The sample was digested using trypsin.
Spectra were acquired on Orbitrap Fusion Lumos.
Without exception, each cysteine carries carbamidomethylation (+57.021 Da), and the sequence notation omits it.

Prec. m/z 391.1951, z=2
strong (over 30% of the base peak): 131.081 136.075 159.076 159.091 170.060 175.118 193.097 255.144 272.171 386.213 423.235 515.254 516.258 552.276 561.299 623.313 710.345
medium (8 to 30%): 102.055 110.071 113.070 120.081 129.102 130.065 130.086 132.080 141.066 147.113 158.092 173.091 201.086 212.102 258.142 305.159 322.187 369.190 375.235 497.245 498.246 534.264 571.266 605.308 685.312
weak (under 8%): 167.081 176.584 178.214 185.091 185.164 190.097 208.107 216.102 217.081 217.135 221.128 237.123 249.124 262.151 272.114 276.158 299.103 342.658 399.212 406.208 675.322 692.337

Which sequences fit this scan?
ASAETFR
Match probability: 0.99
Alternative assignments: n/a

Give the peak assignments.
175.12 [y1]; 322.19 [y2]; 423.24 [y3]; 552.28 [y4]; 623.31 [y5]; 710.35 [y6]; 159.08 [b2]; 158.09 [y1-NH3]; 305.16 [y2-NH3]; 406.21 [y3-NH3]; 534.26 [y4-H2O]; 605.31 [y5-H2O]; 692.34 [y6-H2O]; 141.07 [b2-H2O]; 212.10 [b3-H2O]; 131.08 [a2]; 102.06 [E immonium]; 120.08 [F immonium]

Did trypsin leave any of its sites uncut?
No site was missed.

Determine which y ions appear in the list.
y1, y2, y3, y4, y5 and y6.